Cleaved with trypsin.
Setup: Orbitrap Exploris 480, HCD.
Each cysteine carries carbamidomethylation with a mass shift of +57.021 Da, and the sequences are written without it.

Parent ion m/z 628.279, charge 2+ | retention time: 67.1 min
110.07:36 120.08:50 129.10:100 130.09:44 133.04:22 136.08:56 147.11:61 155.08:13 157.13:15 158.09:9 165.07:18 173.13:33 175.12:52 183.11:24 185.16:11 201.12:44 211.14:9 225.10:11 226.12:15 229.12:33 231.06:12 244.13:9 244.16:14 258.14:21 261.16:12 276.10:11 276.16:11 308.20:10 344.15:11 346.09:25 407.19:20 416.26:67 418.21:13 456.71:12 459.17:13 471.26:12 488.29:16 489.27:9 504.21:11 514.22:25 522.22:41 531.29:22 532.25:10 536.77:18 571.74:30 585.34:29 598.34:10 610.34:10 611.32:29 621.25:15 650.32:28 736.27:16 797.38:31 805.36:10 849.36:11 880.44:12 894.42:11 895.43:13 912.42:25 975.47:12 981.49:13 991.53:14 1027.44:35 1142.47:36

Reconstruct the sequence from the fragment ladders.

A neutral mass of 1254.543 Da follows from the precursor at m/z 628.279 with charge 2+.

Start at 19.018 (water plus a proton) and follow the y series from the C-terminus:
y1 147.11: +128.09 = K
y2 276.16: +129.05 = E
y3 407.19: +131.03 = M
y4 522.22: +115.03 = D
y5 650.32: +128.10 = K
y6 797.38: +147.06 = F
y7 912.42: +115.04 = D
y8 1027.44: +115.02 = D
y9 1142.47: +115.03 = D
MH+ minus the last y ion: 113.08 = L/I

In the b series, reading runs from the N-terminus and begins at a proton (1.007):
b2 229.12: +228.11 = a gap consistent with D + L/I, or E + V, or M + P
b3 344.15: +115.03 = D
b4 459.17: +115.02 = D
b? 849.36: +390.19 = an unresolved gap
What remains between the final b ion and the whole peptide (MH+, less water)? 388.18 = an unresolved gap

The peptide assignment is LDDDFKDMEK, for which the calculated mass is 1254.544 Da. Caveat: nothing in these steps tells L from I.

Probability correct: 0.99
Annotated peaks:
y1-18: 129.10
y1: 147.11
imm(F): 120.08
a2: 201.12
y1-17: 130.09
y4: 522.22
y9: 1142.47
y8: 1027.44
b2: 229.12
y6: 797.38
y9(2+): 571.74
y5: 650.32
y8(2+): 514.22
y7: 912.42
internal DDD: 346.09
y2-18: 258.14
y3: 407.19
b4: 459.17
y7(2+): 456.71
internal DD: 231.06
y2: 276.16
b3: 344.15
y4-18: 504.21
b7: 849.36
internal KD: 244.13